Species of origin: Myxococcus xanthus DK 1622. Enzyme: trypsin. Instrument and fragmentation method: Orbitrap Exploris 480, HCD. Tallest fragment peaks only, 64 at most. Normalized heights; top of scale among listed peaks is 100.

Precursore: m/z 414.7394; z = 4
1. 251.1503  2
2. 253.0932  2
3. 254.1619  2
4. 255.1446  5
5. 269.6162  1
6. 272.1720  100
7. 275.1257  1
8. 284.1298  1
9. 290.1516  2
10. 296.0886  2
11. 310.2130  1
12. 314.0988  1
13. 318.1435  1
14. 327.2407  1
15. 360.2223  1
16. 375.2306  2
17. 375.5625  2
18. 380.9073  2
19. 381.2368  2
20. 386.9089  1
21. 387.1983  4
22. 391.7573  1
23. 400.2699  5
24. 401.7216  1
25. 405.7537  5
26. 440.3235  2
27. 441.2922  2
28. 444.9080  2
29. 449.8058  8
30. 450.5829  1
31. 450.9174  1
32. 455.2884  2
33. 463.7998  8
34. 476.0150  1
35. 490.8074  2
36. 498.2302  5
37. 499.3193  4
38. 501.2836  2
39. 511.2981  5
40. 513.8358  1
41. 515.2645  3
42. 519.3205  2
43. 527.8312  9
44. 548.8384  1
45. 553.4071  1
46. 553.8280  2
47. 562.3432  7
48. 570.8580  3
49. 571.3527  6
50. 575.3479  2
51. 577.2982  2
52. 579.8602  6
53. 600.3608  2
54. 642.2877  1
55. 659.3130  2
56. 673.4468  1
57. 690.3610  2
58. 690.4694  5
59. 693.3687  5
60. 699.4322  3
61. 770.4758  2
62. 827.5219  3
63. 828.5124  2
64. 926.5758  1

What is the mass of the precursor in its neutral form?
Using (m/z − 1.00728) × 4, the mass is 1654.928 Da.

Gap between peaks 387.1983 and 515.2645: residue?
gap=128.0662; residue=glutamine (Q); residue mass=128.0586

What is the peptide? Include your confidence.
KVVLLHHVAGSQDPR
ID confidence: 99%
Also possible: none

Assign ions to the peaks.
mz,ion
272.1720,y2
387.1983,y3
515.2645,y4
659.3130,y6
327.2407,b3
440.3235,b4
553.4071,b5
690.4694,b6
827.5219,b7
463.7998,b8++
499.3193,b9++
527.8312,b10++
571.3527,b11++
381.2368,b11+++
254.1619,y2-H2O
255.1446,y2-NH3
498.2302,y4-NH3
642.2877,y6-NH3
310.2130,b3-NH3
673.4468,b6-NH3
405.7537,b7-NH3++
455.2884,b8-NH3++
490.8074,b9-NH3++
519.3205,b10-NH3++
562.3432,b11-H2O++
251.1503,int LH
275.1257,int HH